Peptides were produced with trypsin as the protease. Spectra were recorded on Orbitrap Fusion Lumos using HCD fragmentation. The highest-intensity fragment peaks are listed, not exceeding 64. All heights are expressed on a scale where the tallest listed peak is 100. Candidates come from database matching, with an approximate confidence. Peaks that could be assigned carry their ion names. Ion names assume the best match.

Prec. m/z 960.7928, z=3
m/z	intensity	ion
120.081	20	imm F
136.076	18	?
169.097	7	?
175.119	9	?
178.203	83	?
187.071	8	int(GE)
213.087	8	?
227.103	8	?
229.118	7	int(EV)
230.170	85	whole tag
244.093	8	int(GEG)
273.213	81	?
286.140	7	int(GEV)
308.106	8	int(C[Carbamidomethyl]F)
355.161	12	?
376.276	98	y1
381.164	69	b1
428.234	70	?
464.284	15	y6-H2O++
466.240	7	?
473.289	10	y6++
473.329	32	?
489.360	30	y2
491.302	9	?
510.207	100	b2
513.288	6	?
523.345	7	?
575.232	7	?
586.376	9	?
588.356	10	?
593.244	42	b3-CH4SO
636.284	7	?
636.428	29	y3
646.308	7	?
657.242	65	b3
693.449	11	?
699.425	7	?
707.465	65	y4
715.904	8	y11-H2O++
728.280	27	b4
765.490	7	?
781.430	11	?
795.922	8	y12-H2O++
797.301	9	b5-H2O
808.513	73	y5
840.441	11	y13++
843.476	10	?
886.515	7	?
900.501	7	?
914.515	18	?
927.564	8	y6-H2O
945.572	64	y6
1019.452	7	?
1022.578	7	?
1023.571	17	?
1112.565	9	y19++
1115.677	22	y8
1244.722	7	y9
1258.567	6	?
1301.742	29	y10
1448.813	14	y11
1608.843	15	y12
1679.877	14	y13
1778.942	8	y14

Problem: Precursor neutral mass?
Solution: By the relation M = (m/z − 1.00728) × 3, M is 2879.357 Da.

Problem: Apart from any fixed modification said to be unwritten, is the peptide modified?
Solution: Yes. What should be reported: a TMT 6/10/11-plex tag on the N-terminus, trioxidation on C1, oxidation on M3, carbamidomethylation on C11 and a TMT 6/10/11-plex tag on K22.

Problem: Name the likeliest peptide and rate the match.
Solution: [TMT6plex]-C[Trioxidation]EM[Oxidation]ASTGEVAC[Carbamidomethyl]FGEGIHTAFLK[TMT6plex]
Probability: 90%
Alternatives: none